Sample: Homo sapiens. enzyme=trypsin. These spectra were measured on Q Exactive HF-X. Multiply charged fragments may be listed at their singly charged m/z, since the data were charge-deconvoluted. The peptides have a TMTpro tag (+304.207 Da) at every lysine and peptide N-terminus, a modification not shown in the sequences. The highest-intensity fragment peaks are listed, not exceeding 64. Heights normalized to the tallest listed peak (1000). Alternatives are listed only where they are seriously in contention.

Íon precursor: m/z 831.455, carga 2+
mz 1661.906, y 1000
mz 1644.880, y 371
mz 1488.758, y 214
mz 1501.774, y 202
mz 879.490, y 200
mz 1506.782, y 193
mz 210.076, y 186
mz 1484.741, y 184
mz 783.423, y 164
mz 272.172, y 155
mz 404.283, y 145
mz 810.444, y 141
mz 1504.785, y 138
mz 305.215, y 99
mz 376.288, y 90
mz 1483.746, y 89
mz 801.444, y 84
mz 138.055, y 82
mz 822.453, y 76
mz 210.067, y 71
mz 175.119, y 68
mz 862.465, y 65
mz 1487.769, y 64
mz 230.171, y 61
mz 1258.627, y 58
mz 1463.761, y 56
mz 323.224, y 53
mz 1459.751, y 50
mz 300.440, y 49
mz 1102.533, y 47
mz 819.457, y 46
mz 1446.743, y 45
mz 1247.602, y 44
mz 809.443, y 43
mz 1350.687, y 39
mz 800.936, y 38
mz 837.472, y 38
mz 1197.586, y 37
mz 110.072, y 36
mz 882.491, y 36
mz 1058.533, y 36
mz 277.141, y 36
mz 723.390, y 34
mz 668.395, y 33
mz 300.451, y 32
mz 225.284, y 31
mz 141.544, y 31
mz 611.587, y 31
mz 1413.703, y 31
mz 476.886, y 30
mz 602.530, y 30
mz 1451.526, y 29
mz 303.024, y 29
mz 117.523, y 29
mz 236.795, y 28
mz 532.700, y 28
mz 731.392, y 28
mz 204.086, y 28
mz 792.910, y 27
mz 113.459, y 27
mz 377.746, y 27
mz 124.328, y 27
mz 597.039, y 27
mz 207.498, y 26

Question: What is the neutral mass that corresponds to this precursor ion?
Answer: Evaluating 2 × (m/z − 1.00728) gives 1660.895 Da.

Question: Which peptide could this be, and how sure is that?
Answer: VYTDVNTHRPR (prob. 0.99)

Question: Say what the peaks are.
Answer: 1661.906 prec, 879.490 y7, 783.423 b4, 272.172 y2, 404.283 b1, 305.215 whole tag, 376.288 a1, 822.453 prec-H2O²⁺, 175.119 y1, 862.465 y7-NH3, 1258.627 y10, 110.072 Imm-H, 882.491 b5, 668.395 b3